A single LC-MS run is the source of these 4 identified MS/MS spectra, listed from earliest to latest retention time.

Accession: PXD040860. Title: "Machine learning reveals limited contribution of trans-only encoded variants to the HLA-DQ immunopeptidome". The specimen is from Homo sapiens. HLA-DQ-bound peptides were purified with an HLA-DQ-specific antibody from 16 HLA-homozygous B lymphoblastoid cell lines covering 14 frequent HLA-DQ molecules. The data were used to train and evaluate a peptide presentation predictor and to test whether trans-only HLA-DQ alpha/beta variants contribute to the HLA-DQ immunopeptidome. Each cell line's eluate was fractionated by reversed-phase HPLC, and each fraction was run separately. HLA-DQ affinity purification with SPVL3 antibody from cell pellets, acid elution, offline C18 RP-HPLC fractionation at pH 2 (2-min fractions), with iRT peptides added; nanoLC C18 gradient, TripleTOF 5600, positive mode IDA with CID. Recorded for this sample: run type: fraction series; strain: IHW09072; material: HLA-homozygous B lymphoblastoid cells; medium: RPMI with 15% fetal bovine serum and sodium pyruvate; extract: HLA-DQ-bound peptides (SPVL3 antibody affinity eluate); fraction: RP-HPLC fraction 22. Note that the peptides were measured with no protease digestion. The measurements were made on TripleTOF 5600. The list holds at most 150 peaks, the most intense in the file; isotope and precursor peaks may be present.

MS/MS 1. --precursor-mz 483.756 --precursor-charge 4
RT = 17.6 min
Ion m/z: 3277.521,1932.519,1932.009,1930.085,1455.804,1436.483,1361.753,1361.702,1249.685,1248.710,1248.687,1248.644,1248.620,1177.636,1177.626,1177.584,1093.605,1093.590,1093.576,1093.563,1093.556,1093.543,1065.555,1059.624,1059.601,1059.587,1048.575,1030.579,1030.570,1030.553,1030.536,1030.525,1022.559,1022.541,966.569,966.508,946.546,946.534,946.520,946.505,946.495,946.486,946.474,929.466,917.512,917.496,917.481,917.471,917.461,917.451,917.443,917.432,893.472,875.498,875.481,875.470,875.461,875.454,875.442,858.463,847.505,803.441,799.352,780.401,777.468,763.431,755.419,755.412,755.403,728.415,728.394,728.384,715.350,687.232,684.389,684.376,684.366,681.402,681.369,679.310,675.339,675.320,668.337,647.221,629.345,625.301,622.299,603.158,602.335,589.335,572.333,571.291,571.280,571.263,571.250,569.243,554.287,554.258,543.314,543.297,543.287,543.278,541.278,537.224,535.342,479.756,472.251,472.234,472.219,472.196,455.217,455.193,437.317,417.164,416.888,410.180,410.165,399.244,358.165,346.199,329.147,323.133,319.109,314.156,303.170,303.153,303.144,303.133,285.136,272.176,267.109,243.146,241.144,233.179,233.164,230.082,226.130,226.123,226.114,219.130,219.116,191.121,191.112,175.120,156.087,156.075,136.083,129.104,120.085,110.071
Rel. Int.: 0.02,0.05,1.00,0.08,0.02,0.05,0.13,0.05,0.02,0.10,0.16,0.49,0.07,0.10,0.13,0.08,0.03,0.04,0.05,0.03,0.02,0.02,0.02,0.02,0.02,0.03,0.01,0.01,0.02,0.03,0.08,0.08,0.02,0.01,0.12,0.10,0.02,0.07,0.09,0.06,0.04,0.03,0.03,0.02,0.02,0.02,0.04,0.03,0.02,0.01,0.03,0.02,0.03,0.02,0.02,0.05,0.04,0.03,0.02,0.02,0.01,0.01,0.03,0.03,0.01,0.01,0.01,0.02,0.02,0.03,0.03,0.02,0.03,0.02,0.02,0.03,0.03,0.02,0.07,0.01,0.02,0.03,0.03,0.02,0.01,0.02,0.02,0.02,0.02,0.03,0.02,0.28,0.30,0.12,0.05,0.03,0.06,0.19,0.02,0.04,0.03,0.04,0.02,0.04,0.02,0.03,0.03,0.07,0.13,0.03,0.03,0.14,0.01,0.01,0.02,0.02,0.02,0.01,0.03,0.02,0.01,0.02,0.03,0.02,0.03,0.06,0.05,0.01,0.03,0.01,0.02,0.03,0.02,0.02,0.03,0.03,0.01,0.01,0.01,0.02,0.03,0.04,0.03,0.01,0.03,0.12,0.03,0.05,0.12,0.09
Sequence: KNDNVLAFLNKRTDFH
Confidence: almost certain, 99%
From protein: Fc receptor-like protein 5 (FCRL5, Q96RD9)
Location: 137-152
Fragment ions: 156.075 (y1 +H) | 303.144 (y2 +F) | 675.320 (y5 +RTD) | 917.471 (y7 +NK) | 1030.536 (y8 +L) | 1177.626 (y9 +F) | 1248.644 (y10 +A) | 416.888 (y10^3) | 1361.753 (y11 +L) | 681.369 (y11^2) | 243.146 (b2 +KN) | 358.165 (b3 +D) | 472.219 (b4 +N) | 571.280 (b5 +V) | 684.366 (b6 +L) | 755.403 (b7 +A) | 629.345 (b11^2) | 285.136 (y2-18) | 893.472 (y15-18^2) | 226.114 (b2-17) | 455.193 (b4-17) | 554.258 (b5-17) | 543.287 (a5) | 966.508 (p^2) | 1932.009 (p) | 329.147 (int. DNV) | 399.244 (int. NKR) | 110.071 (imm(H))

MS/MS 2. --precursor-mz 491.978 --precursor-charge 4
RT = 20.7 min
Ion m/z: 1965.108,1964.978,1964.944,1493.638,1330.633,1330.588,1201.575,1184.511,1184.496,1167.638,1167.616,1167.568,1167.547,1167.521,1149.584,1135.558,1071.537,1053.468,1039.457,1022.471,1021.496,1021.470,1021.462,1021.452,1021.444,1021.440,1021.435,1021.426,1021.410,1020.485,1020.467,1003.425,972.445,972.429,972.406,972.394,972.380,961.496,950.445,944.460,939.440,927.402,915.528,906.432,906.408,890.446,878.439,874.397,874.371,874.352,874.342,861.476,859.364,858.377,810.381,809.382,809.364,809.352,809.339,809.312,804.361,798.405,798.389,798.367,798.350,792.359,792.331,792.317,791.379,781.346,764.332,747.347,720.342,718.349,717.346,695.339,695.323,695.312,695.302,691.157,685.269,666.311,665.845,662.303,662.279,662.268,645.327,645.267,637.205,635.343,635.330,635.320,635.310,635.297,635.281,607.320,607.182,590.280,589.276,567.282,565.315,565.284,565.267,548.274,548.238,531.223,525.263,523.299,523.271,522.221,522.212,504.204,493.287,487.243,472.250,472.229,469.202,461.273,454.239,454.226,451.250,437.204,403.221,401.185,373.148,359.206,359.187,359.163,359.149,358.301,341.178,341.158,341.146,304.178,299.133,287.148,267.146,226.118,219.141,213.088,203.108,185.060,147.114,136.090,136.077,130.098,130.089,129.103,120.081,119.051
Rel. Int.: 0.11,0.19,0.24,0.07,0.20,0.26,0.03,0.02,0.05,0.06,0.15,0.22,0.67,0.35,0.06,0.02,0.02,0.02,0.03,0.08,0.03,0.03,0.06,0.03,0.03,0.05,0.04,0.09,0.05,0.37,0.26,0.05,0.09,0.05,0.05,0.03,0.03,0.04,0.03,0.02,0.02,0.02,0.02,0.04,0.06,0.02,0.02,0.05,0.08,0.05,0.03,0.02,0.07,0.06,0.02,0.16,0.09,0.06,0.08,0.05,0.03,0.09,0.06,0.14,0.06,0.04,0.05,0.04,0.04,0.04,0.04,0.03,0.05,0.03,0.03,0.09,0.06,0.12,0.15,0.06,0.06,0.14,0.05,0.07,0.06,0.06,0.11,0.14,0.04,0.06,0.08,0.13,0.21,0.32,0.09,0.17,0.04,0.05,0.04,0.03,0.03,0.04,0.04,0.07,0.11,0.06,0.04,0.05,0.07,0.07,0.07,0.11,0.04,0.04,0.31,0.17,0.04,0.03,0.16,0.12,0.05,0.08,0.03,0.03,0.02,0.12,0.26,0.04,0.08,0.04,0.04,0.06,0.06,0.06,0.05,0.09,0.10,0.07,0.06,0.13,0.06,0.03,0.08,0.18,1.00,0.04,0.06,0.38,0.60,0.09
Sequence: DDKIYYFFREDNPDK
Confidence: almost certain, 99%
From protein: Semaphorin-7A (SEMA7A, O75326)
Location: 237-251
Fragment ions: 147.114 (y1 +K) | 359.187 (y3 +PD) | 437.204 (y7^2) | 1020.467 (y8 +F) | 1167.547 (y9 +F) | 1330.588 (y10 +Y) | 1493.638 (y11 +Y) | 747.347 (y11^2) | 359.149 (b3 +DDK) | 472.229 (b4 +I) | 635.310 (b5 +Y) | 798.367 (b6 +Y) | 129.103 (y1-18) | 341.178 (y3-18) | 1003.425 (y8-17) | 341.146 (b3-18) | 454.226 (b4-18) | 781.346 (b6-17) | 927.402 (b7-18) | 120.081 (imm(F)) | 136.077 (imm(Y))

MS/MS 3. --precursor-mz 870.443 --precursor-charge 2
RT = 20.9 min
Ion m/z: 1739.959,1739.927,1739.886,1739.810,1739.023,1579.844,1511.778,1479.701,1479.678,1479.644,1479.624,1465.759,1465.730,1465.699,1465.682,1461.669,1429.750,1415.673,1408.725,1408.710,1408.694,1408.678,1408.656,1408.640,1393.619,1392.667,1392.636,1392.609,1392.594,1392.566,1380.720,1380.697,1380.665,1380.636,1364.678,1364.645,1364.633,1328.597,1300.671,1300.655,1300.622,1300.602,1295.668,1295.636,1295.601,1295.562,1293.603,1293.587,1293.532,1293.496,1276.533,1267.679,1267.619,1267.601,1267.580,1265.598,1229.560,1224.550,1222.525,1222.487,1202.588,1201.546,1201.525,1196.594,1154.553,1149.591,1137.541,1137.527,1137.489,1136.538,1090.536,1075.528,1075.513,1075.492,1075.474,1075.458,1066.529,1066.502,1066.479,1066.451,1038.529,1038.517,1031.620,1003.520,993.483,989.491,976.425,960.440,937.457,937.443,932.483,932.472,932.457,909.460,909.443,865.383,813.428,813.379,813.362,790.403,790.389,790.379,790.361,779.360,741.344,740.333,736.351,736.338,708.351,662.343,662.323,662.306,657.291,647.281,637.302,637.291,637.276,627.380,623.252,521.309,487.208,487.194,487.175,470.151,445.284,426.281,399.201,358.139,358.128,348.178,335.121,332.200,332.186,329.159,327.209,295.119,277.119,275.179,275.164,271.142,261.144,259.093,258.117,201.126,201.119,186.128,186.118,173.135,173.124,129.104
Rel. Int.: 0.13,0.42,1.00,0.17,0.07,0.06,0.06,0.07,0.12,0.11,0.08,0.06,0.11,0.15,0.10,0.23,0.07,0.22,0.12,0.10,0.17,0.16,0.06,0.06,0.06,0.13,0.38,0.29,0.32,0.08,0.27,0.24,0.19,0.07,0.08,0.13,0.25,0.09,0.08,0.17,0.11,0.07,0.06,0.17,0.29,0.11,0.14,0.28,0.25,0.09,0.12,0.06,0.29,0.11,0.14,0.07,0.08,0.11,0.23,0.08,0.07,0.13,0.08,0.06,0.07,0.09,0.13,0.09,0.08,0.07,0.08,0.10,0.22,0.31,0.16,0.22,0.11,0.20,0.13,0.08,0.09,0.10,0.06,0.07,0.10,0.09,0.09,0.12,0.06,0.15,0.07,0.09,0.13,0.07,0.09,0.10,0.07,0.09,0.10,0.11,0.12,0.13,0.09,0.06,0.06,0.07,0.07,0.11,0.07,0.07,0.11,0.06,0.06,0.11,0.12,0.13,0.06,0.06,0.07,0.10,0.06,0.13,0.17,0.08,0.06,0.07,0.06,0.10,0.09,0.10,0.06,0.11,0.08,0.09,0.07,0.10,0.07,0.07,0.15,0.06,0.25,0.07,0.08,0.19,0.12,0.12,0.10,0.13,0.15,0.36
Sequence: GRDYVAQFEASALGKQ
Confidence: highly likely, 90%
From protein: Apolipoprotein A-I (APOA1, P15497)
Location: 49-64
Fragment ions: 332.186 (y3 +GKQ) | 445.284 (y4 +L) | 1149.591 (y11) | 329.159 (b3 +GRD) | 662.323 (b6 +YVA) | 790.389 (b7 +Q) | 937.443 (b8 +F) | 1066.502 (b9 +E) | 1137.527 (b10 +A) | 1224.550 (b11 +S) | 1295.601 (b12 +A) | 1408.678 (b13 +L) | 1465.699 (b14 +G) | 932.472 (y9-18) | 909.460 (a8) | 1267.601 (a12)

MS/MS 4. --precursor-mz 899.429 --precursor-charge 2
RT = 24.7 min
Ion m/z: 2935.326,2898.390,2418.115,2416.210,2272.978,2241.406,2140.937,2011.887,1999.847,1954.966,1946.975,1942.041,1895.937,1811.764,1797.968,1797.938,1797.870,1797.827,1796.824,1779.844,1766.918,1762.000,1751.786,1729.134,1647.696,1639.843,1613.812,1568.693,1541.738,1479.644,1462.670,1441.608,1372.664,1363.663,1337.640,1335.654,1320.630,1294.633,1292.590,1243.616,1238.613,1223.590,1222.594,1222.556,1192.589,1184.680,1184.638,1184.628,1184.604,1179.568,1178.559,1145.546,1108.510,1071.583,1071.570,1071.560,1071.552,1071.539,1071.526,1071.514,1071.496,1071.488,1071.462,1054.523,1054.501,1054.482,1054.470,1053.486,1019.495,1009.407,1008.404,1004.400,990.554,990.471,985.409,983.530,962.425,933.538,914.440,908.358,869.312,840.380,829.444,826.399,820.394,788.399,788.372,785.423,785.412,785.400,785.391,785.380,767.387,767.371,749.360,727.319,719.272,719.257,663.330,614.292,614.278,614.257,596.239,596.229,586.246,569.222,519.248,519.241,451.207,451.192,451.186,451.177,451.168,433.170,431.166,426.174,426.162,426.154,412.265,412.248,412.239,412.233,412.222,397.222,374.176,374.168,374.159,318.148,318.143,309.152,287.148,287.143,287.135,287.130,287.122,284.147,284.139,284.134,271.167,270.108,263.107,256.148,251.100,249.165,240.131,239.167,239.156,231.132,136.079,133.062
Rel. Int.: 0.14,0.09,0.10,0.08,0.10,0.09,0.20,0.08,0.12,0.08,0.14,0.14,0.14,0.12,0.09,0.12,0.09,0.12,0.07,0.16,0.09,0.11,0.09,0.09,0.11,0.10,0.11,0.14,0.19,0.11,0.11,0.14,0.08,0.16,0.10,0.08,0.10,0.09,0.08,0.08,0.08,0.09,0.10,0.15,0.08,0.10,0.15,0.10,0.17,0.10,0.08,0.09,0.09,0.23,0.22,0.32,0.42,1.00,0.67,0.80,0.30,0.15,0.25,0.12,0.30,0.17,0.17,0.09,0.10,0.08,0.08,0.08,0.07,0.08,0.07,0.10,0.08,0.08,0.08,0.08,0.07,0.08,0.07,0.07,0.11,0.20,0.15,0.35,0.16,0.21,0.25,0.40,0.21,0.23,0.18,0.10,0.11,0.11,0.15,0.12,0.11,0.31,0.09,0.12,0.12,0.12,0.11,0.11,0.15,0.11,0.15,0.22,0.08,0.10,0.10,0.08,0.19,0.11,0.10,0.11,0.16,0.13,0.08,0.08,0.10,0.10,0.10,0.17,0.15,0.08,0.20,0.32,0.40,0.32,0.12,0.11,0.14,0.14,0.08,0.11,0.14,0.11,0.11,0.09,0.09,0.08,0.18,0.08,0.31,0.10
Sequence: STFDYIPWKGQTSPGN
Confidence: almost certain, 99%
From protein: Lymphocyte antigen 75 (LY75, O60449)
Location: 1472-1487
Fragment ions: 133.062 (y1 +N) | 287.135 (y3 +PG) | 374.168 (y4 +S) | 788.399 (y8) | 1071.526 (y10 +PW) | 1184.604 (y11 +I) | 1462.670 (y13 +DY) | 451.186 (b4) | 614.257 (b5 +Y) | 727.319 (b6 +I) | 270.108 (y3-17) | 586.246 (y6-17) | 1054.501 (y10-17) | 318.143 (b3-18) | 433.170 (b4-18) | 596.229 (b5-18) | 1178.559 (b10-17) | 136.079 (imm(Y)) | 1179.568 (b10-17 isotope)